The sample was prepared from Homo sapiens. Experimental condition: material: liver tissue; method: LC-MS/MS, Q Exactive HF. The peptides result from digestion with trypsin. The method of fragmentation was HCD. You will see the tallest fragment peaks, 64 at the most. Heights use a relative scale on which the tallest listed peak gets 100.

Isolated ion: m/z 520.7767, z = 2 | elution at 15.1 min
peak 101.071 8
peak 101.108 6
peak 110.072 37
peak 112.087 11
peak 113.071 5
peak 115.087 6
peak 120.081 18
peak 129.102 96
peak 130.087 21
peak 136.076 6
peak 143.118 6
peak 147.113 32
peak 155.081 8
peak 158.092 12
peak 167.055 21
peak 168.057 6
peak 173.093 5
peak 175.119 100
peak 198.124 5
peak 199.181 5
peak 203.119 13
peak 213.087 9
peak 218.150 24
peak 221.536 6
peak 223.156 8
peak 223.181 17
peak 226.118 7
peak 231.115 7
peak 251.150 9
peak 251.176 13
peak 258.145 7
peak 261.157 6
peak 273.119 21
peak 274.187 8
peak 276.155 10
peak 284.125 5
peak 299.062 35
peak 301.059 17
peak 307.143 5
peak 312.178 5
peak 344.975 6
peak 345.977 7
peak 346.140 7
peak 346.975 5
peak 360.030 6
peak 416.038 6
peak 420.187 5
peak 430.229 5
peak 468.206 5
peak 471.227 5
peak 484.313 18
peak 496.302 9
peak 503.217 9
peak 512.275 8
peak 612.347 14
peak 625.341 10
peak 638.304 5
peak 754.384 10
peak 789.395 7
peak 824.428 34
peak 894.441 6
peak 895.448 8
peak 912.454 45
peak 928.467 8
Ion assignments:
175.119 → y1
912.454 → y8
110.072 → immonium H
158.092 → y1-17
112.087 → immonium R-17
754.384 → y6
625.341 → y5
496.302 → y4
101.108 → a1
894.441 → y8-18
312.178 → y2
198.124 → b2-18
Top hit: KSAEEALHR, probability 0.99
PTMs: none
Formula: C43H73N15O15
Monoisotopic mass: 1039.5411 Da
Observed mass: 1039.539 Da